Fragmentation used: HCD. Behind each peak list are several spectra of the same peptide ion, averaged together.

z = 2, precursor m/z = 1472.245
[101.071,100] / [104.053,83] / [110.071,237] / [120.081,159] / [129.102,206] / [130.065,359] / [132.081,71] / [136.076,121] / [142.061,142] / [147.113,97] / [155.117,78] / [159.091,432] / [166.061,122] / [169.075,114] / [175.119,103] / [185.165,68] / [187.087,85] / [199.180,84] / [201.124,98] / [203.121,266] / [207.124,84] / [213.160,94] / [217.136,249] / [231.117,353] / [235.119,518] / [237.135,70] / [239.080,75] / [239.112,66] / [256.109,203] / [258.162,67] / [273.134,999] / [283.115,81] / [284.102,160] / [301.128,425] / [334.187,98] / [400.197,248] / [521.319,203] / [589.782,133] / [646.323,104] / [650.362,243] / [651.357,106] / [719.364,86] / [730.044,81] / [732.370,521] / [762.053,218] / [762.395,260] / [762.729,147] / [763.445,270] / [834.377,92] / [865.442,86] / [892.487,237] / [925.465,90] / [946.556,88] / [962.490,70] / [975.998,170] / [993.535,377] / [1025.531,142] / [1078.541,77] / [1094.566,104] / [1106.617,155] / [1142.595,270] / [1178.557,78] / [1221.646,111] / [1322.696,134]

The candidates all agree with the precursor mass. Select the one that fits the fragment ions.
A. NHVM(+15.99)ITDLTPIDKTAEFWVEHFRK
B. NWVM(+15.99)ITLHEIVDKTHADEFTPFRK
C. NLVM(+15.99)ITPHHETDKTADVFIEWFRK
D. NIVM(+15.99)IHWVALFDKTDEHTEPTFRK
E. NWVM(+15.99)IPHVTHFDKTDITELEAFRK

Answer: E
Matched b and y ions per candidate: 1 for A, 4 for B, 2 for C, 1 for D and 13 for E.

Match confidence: high
Ions assigned:
147.113: y1
521.319: y4
650.362: y5
763.445: y6
892.487: y7
1106.617: y9
1221.646: y10
1322.696: y11
925.465: y15^2
1025.531: y17^2
1142.595: y19^2
301.128: b2
400.197: b3
129.102: y1-18
283.115: b2-18
284.102: b2-17
273.134: a2
201.124: VT internal
207.124: PH-28 internal
235.119: PH internal
237.135: HV internal
239.112: TH internal
334.187: PHV internal
719.364: PHVTHF internal
104.053: immonium M
110.071: immonium H
120.081: immonium F
159.091: immonium W
651.357: y5 13C